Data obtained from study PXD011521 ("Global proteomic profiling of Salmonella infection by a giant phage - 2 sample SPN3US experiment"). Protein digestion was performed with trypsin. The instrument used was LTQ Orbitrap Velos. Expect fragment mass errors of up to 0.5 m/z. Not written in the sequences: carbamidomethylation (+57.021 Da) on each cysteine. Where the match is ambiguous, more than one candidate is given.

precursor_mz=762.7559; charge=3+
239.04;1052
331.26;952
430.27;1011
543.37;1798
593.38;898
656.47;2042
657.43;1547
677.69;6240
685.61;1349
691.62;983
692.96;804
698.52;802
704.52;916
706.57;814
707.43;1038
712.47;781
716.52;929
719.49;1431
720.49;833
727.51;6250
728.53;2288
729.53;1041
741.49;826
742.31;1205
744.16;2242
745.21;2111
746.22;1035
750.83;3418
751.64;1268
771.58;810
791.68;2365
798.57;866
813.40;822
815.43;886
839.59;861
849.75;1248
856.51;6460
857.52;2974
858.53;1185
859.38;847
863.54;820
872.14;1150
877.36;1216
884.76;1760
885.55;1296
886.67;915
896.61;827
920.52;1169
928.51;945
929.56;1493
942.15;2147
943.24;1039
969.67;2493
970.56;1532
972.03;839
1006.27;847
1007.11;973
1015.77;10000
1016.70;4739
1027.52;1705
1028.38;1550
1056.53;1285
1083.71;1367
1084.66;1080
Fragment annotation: 331.26 y3; 430.27 y4; 543.37 y5; 656.47 y6; 727.51 y7; 856.51 y8; 969.67 y9; 1083.71 y10; 791.68 y14(2+); 884.76 y16(2+); 942.15 y17(2+); 1015.77 y18(2+); 677.69 y18(3+); 1056.53 b9-H2O; 863.54 b15-H2O(2+); 728.53 y7 isotope; 857.52 y8 isotope; 970.56 y9 isotope; 1084.66 y10 isotope
Ranking:
1. [+42.0106]-VDFDADKLKENLEALLVALK (0.70)